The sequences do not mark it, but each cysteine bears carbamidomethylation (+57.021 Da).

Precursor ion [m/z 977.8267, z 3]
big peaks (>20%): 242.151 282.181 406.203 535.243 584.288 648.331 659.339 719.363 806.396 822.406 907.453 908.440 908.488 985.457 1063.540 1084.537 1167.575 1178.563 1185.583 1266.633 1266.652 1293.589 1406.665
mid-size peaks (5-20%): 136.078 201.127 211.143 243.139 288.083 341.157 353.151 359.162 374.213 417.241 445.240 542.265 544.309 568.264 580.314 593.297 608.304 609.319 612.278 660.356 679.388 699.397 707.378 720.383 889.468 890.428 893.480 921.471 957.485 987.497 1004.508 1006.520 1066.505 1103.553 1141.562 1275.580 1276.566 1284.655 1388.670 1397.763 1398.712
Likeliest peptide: YPLAYVDYVTVLQIDDGVTSALEGSSR
P(correct): 99%
Alternative assignments: n/a
Chemical formula: C131H203N31O45; Calculated monoisotopic mass: 2930.4549 Da; Mass error: +1.1 ppm; Cleavages seen: 20 of 26; Observed mass: 2930.458 Da; Residues the ladder does not order: Y1-L3, L12-Q13, G24-R27
Labelled peaks: 136.078 [immonium Y] | 211.143 [int(PL)] | 242.151 [int(LQ)] | 282.181 [int(PLA)] | 288.083 [int(DDG)] | 374.213 [b3] | 406.203 [y4] | 445.240 [b4] | 535.243 [y5] | 544.309 [int(PLAYV)] | 580.314 [a5] | 608.304 [b5] | 648.331 [y6] | 659.339 [int(PLAYVD)] | 707.378 [b6] | 719.363 [y7] | 806.396 [y8] | 822.406 [b7] | 890.428 [y9-NH3] | 907.453 [y9] | 985.457 [b8] | 1006.520 [y10] | 1063.540 [y11] | 1066.505 [b9-H2O] | 1084.537 [b9] | 1167.575 [b10-H2O] | 1178.563 [y12] | 1185.583 [b10] | 1266.633 [b11-H2O] | 1275.580 [y13-H2O] | 1276.566 [y13-NH3] | 1284.655 [b11] | 1293.589 [y13] | 1388.670 [y14-H2O] | 1406.665 [y14]

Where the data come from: Sample from Sus scrofa domesticus. The digest was prepared with trypsin. The instrument in this experiment was TripleTOF 5600.